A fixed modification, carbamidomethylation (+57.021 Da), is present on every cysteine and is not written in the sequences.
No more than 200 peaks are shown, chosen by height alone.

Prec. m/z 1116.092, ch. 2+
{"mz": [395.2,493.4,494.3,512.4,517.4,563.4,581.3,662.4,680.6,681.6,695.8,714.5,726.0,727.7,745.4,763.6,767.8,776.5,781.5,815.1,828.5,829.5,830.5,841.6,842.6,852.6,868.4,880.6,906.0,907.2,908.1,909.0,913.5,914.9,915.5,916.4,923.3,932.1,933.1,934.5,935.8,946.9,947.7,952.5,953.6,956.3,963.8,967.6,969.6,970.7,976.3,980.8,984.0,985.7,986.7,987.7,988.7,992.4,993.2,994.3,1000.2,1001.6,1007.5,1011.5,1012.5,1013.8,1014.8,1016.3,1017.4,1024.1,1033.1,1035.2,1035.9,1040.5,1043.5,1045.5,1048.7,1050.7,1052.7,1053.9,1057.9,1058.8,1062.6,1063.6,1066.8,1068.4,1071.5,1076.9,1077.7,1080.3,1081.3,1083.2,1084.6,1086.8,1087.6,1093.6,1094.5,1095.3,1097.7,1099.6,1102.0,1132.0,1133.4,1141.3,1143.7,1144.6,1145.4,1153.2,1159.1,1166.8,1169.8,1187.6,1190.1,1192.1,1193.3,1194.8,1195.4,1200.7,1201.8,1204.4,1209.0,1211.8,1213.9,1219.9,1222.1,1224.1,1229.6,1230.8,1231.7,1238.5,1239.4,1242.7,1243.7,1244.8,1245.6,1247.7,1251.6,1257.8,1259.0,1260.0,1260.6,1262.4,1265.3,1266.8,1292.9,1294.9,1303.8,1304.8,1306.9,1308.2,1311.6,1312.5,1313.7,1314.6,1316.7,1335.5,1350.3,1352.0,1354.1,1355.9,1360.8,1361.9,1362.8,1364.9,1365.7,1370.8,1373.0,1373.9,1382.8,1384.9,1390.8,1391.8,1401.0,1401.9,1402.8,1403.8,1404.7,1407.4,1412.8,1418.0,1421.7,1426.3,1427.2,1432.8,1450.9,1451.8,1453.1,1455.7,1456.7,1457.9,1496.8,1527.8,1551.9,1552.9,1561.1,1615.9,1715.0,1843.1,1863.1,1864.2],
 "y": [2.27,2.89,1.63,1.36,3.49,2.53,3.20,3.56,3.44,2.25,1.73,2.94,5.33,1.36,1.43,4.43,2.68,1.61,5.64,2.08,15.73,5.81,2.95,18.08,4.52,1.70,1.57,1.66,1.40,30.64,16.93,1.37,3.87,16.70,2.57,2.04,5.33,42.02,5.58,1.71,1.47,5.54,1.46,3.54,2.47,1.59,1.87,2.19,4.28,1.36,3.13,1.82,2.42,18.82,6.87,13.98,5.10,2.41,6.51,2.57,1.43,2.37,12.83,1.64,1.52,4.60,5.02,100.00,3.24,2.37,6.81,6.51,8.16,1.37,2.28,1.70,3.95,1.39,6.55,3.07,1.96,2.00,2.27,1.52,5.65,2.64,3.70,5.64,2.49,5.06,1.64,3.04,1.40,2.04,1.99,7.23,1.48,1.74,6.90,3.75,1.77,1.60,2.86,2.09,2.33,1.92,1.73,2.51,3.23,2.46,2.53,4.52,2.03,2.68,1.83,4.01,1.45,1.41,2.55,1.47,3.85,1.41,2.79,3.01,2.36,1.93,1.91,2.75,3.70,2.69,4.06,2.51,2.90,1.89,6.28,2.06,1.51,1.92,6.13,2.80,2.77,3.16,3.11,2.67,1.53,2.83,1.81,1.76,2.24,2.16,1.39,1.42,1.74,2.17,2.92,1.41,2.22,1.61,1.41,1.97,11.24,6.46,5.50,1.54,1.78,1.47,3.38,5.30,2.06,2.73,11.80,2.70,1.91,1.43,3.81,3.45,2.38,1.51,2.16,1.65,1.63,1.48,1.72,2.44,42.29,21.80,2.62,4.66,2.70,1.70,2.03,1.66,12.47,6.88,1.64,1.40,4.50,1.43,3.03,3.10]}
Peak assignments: y5 (517.4) | b7-18 (662.4) | b7 (680.6) | b8-18 (763.6) | b8 (781.5) | y8 (841.6) | y8 M+1 (842.6) | y17(2+) (932.1) | y9 (969.6) | y9 M+1 (970.7) | y19(2+) (1016.3) | y10 (1097.7) | b13 (1390.8) | b13 M+1 (1391.8) | y13 (1450.9) | y13 M+1 (1451.8) | y14 (1551.9) | y14 M+1 (1552.9) | b16 (1715.0) | y17 (1863.1) | y17 M+1 (1864.2)
Top candidate: VTPAPTLTPQQQQPQVQNAGK 90%
Modifications: none; Chemical formula: C96H159N29O32; Theoretical neutral mass: 2230.1706 Da; Explained intensity: 34%; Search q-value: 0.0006; Protein: Uncharacterized protein (CHLRE_07g323450v5, A0A2K3DJ67); Precursor neutral mass: 2230.169 Da; Order not fixed by the main ion series: V1-T2, P3-A4, P5-L7, P9-Q11, P14-V16, Q17-K21

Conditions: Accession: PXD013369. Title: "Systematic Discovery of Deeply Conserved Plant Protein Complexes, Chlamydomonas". Sampled organism(s): Chlamydomonas reinhardtii. Experimental condition: run type: fraction series; strain: UTEX 2337 (cell wall-less); material: whole cells; extract: nuclear extract (CelLytic PN kit); method: size exclusion fractionation (BioSep-SEC-s4000), Orbitrap Fusion; fraction: 27. The protease used was trypsin. The fragment scans are low resolution (about ±0.5 m/z).